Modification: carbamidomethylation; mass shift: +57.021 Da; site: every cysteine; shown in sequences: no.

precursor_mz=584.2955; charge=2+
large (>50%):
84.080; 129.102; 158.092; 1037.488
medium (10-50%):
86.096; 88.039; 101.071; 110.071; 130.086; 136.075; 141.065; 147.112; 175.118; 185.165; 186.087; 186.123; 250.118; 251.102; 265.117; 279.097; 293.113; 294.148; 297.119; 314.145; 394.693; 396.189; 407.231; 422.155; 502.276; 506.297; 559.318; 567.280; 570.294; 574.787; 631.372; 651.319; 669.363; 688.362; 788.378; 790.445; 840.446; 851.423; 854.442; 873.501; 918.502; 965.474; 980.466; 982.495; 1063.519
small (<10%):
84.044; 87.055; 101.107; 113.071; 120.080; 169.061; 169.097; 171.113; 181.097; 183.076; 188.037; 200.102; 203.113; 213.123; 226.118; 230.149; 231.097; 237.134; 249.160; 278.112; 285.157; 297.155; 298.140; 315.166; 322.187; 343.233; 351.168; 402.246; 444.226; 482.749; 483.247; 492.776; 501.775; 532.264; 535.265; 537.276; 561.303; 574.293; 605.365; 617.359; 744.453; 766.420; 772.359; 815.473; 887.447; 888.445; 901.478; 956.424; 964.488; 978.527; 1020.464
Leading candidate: NAQGQVYLM[+15.9949]K, probability 99%
Modifications: oxidation on M9
Formula: C50H82N14O16S
Theoretical neutral mass: 1166.5754 Da
Share of listed intensity explained: 41%
Bonds covered: 7 of 9
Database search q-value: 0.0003
Order not fixed by the main ion series: N1-A2, G4-Q5
Labelled peaks: imm Q-NH3 at 84.044 | imm K-NH3 at 84.080 | imm L/I at 86.096 | a1 at 87.055 | imm Q at 101.071 | imm K at 101.107 | y1-H2O at 129.102 | y1-NH3 at 130.086 | imm Y at 136.075 | y1 at 147.112 | a2 at 158.092 | b2-NH3 at 169.061 | b2 at 186.087 | y2-CH4SO at 230.149 | internal-GQV at 285.157 | y2 at 294.148 | b3-NH3 at 297.119 | b3 at 314.145 | y3-CH4SO at 343.233 | y3 at 407.231 | y4-CH4SO at 506.297 | y4 at 570.294 | y5-CH4SO at 605.365 | y5 at 669.363 | y7-CH4SO at 790.445 | y7 at 854.442 | y8-CH4SO at 918.502 | y8-NH3 at 965.474 | y8 at 982.495

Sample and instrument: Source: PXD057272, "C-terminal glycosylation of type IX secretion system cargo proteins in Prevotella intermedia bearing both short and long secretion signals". Species of origin: Prevotella intermedia ATCC 25611 = DSM 20706. Recorded for this sample: strain: ATCC 25611; medium: brain-heart infusion and tryptic soy broth with hemin, vitamin K and cysteine; time: 24 h growth. The peptides result from digestion with trypsin. The mass spectrometer was Orbitrap Fusion Lumos.